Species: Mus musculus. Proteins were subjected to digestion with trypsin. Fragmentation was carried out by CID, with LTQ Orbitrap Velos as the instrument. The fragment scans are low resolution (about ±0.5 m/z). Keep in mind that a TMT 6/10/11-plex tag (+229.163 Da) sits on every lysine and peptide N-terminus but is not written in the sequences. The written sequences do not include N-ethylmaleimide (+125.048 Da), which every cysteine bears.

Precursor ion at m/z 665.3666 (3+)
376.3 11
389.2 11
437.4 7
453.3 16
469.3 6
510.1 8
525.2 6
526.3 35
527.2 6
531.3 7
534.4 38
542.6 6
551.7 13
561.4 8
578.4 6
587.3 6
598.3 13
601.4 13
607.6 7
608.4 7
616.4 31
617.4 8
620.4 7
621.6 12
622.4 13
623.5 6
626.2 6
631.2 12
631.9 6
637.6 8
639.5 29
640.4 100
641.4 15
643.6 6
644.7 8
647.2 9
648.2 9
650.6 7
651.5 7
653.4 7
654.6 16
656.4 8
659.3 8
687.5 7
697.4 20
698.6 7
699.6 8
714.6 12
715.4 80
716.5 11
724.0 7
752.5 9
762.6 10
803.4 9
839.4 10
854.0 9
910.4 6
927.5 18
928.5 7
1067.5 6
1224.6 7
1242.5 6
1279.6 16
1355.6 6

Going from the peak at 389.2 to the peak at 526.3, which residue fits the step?
Difference 137.1, in line with histidine (H) (residue mass 137.1).

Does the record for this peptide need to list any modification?
Nope.

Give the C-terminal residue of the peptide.
Arginine (R).

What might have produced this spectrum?
1. LWSVPDCSLLHTLR	99%

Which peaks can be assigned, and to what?
389.2 (y3 +TLR), 526.3 (y4 +H), 639.5 (y5 +L), 752.5 (y6 +L), 839.4 (y7 +S), 1067.5 (y8 +C), 534.4 (y8^2+), 1279.6 (y10 +PD), 640.4 (y10^2+), 616.4 (b3 +LWS), 715.4 (b4 +V), 927.5 (b6 +PD), 578.4 (b7^2+ +C), 1242.5 (b8 +S), 1355.6 (b9 +L), 803.4 (b11^2+ +LH), 854.0 (b12^2+ +T), 598.3 (b3-H2O), 697.4 (b4-H2O), 1224.6 (b8-H2O), 659.3 (parent-H2O^3+), 527.2 (y4 13C), 617.4 (b3 13C), 698.6 (b4-H2O 13C), 716.5 (b4 13C), 928.5 (b6 13C)

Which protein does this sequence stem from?
U4/U6 small nuclear ribonucleoprotein Prp4 (Prpf4, Q9DAW6), residues 256 to 269.

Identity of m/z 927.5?
The signal at m/z 927.5 corresponds to b6, namely the first 6 residues (LWSVPD), charge 1+.

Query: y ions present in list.
y3, y4, y5, y6, y7, y8 and y10.